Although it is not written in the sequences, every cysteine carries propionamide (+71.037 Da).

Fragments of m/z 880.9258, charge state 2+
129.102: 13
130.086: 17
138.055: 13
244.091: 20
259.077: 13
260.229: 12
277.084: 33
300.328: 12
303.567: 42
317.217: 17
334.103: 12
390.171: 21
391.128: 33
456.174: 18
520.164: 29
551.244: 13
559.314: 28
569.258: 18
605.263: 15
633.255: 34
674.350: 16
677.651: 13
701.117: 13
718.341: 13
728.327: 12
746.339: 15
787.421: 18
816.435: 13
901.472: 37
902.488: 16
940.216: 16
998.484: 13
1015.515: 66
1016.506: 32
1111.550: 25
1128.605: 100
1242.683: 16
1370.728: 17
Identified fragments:
* 317.217 = y(3) +GIK
* 559.314 = y(5) +NQ
* 674.350 = y(6) +D
* 787.421 = y(7) +I
* 901.472 = y(8) +N
* 1015.515 = y(9) +N
* 1128.605 = y(10) +L
* 1370.728 = y(12) +EI
* 244.091 = b(3) +GGE
* 391.128 = b(4) +M(+15.99)
* 520.164 = b(5) +E
* 633.255 = b(6) +I
* 746.339 = b(7) +L
* 129.102 = y(1)-H2O
* 130.086 = y(1)-NH3
* 998.484 = y(9)-NH3
* 456.174 = b(5)-CH4SO
* 569.258 = b(6)-CH4SO
* 728.327 = b(7)-H2O
* 605.263 = a(6)
* 718.341 = a(7)
* 259.077 = EM(+15.99)-H2O internal
* 277.084 = EM(+15.99) internal
* 390.171 = M(+15.99)EI internal
Shortlist:
1. GGEM(+15.99)EILNNIDNQGIK, 99%
Mods: oxidation on M4; Calculated mass: 1759.8411 Da; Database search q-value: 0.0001; From protein: IQ motif containing GTPase activating protein 2 (IQGAP2, A0AAA9TLU6); Protein positions: 861-876; Organism: Bos taurus

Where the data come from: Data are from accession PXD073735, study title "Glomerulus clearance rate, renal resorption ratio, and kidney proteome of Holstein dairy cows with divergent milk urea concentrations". Organism(s): Bos taurus. The digestion used trypsin. Mass spectrometer used: Q Exactive HF.